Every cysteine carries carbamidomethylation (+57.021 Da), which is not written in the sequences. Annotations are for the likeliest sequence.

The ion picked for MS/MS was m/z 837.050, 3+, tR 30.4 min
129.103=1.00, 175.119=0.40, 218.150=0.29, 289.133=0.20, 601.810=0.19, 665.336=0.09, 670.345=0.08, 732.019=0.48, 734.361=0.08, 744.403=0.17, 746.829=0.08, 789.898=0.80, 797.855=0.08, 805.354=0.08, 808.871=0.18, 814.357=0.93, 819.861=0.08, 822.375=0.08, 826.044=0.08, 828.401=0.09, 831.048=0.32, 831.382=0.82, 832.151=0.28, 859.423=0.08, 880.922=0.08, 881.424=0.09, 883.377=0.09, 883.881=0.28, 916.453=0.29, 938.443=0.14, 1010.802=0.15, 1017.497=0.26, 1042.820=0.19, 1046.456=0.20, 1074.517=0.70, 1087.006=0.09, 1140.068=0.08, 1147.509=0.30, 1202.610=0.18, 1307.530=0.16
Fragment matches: y1 175.119; y6 744.403; y7 859.423; y8 916.453; y9 1017.497; y10 1074.517; y11 1202.610; y11^2 601.810; y19^3 732.019; b9 1046.456; b10 1147.509; b11 1307.530; b13^2 746.829; b16^2 883.377; precursor-18^3 831.048; precursor-17^3 831.382; int(CK) 289.133
Suggested sequence: AEDLRTECATCKGTGDNENLVR - 0.90
Modifications: only the fixed ones
Formula: C98H165N33O40S2
Matched intensity: 48%
Protein match: PHD finger protein 14 (PHF14, O94880)
Protein positions: 864-885
Neutral mass: 2508.128 Da

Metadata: The biological source of the sample is Homo sapiens. Conditions of this sample: strain: K562; material: nuclear fraction; extract: total protein; method: nanoLC-MS/MS Q Exactive Plus, data-dependent. The digest was prepared with trypsin. These are HCD spectra.